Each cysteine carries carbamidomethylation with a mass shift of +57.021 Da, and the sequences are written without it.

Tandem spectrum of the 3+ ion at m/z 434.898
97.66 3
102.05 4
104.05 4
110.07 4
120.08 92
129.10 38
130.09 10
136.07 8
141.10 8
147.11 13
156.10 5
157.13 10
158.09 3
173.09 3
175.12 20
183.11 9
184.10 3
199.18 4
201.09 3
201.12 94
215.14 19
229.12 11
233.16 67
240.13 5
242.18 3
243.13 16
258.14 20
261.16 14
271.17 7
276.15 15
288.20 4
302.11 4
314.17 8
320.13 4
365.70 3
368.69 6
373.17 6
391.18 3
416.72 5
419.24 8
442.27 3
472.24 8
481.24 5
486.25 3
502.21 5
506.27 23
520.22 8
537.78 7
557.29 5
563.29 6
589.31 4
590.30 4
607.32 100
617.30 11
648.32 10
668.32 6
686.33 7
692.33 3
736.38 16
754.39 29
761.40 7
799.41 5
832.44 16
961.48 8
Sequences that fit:
* DLIEALKEDEK, secure
Mods: none
Theoretical neutral mass: 1301.6715 Da
Explained intensity: 35%
Backbone bonds with an ion: 9 of 10
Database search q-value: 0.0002
Neutral mass: 1301.672 Da
Peaks accounted for:
97.66 3 none
102.05 4 imm(E)
104.05 4 none
110.07 4 none
120.08 92 none
129.10 38 y1-H2O
130.09 10 y1-NH3
136.07 8 none
141.10 8 none
147.11 13 y1
156.10 5 none
157.13 10 none
158.09 3 none
173.09 3 none
175.12 20 none
183.11 9 none
184.10 3 none
199.18 4 none
201.09 3 none
201.12 94 a2
215.14 19 none
229.12 11 b2
233.16 67 none
240.13 5 none
242.18 3 none
243.13 16 none
258.14 20 y2-H2O
261.16 14 none
271.17 7 none
276.15 15 y2
288.20 4 none
302.11 4 none
314.17 8 IEA internal
320.13 4 none
365.70 3 none
368.69 6 none
373.17 6 y3-H2O
391.18 3 y3
416.72 5 y7²⁺
419.24 8 none
442.27 3 none
472.24 8 y8-H2O²⁺
481.24 5 y8²⁺
486.25 3 LKED internal
502.21 5 y4-H2O
506.27 23 none
520.22 8 y4
537.78 7 y9²⁺
557.29 5 none
563.29 6 none
589.31 4 none
590.30 4 none
607.32 100 none
617.30 11 none
648.32 10 y5
668.32 6 none
686.33 7 none
692.33 3 none
736.38 16 none
754.39 29 none
761.40 7 y6
799.41 5 none
832.44 16 y7
961.48 8 y8

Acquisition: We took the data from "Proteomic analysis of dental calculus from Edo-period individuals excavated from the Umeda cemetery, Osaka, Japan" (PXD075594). Conditions of this sample: organism: Homo sapiens; material: dental calculus (archaeological). Digested with trypsin. Which instrument and fragmentation? Q Exactive Plus and HCD.